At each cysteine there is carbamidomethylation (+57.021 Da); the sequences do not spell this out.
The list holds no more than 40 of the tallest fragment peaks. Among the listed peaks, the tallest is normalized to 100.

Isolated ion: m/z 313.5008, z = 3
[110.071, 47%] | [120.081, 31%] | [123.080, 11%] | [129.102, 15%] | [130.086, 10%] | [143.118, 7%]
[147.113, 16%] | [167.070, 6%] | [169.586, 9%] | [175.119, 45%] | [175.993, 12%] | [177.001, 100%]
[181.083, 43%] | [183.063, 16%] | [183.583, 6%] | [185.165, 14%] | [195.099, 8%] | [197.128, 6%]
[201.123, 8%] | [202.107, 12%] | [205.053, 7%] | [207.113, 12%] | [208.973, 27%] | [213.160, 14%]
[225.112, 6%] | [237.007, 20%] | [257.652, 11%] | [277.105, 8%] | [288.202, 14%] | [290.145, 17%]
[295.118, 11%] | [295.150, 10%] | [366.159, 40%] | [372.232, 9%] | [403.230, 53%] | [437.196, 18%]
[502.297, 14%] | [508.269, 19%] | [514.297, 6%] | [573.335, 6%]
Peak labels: {"175.119": "y1", "290.145": "y2", "403.230": "y3", "502.297": "y4", "573.335": "y5", "366.159": "b3", "183.583": "b3++", "437.196": "b4", "110.071": "imm(H)"}
Best hit: (+26)-AMHAVIDR (85%)
Theoretical neutral mass: 937.4804 Da | Mass error: +0.2 ppm | Matched intensity: 33% | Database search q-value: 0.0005 | From protein: Ribulose bisphosphate carboxylase large chain (rbcL, Q3C1J4) | Residues whose order the peaks leave open: A1-H3

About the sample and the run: The sample was sourced from Nicotiana benthamiana. Sample details: material: leaf nuclear fractions and isolated Cajal bodies; extract: fluorescence-activated sorted nuclei and particles, crosslink reversed; method: label-free, Orbitrap Exploris 480, top20 HCD; pooled peak list. The protease here was trypsin. Fragment peaks have been charge-reduced to 1+ wherever their charge could be determined.